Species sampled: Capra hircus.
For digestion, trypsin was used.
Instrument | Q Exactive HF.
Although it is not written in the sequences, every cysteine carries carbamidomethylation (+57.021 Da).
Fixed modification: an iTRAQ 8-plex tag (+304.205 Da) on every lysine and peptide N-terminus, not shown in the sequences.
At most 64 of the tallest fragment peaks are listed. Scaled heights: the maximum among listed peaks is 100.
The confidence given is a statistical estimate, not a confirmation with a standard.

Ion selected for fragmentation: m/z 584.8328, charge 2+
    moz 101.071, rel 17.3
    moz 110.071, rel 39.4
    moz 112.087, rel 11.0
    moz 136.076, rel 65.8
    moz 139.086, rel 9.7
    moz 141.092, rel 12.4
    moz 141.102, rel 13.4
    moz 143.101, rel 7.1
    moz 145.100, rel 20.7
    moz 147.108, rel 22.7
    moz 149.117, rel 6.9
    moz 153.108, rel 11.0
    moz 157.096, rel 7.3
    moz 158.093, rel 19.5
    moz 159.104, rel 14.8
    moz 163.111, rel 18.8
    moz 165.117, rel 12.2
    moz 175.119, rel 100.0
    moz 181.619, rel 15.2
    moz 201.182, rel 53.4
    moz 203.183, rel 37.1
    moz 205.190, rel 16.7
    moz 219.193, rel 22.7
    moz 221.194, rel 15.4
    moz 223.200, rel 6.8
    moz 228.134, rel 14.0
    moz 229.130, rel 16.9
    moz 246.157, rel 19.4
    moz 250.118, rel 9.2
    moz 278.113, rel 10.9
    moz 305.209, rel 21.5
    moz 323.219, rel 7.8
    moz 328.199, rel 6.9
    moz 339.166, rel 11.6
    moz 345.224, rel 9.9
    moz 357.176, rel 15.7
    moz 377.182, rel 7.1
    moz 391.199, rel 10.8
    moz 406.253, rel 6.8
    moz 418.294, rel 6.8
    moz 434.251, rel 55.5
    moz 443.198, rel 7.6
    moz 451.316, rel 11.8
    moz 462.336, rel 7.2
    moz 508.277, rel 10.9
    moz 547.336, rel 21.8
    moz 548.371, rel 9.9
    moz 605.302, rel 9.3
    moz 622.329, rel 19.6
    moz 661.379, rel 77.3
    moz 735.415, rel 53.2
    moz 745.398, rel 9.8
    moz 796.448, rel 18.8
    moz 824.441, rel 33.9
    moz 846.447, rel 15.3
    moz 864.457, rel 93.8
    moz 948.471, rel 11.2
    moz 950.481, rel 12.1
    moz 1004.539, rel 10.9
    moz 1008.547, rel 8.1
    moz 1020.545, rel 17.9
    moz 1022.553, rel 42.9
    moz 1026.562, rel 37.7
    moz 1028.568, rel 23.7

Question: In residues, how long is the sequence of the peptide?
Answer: Number of residues: 7.

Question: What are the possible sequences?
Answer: ELNYVAR
Confidence in the match: 99%
Lower-ranked matches: none

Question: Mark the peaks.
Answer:
m/z 175.119: y1
m/z 246.157: y2
m/z 345.224: y3
m/z 622.329: y5
m/z 735.415: y6
m/z 434.251: b1
m/z 547.336: b2
m/z 661.379: b3
m/z 824.441: b4
m/z 158.093: y1-17
m/z 229.130: y2-17
m/z 328.199: y3-17
m/z 605.302: y5-17
m/z 406.253: a1
m/z 796.448: a4
m/z 377.182: int NYV
m/z 391.199: int LNY
m/z 112.087: imm(R-17)
m/z 136.076: imm(Y)

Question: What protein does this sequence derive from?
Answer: Bis(5'-nucleosyl)-tetraphosphatase [asymmetrical] (NUDT2, A0A8C2NT28), residues 79 to 85.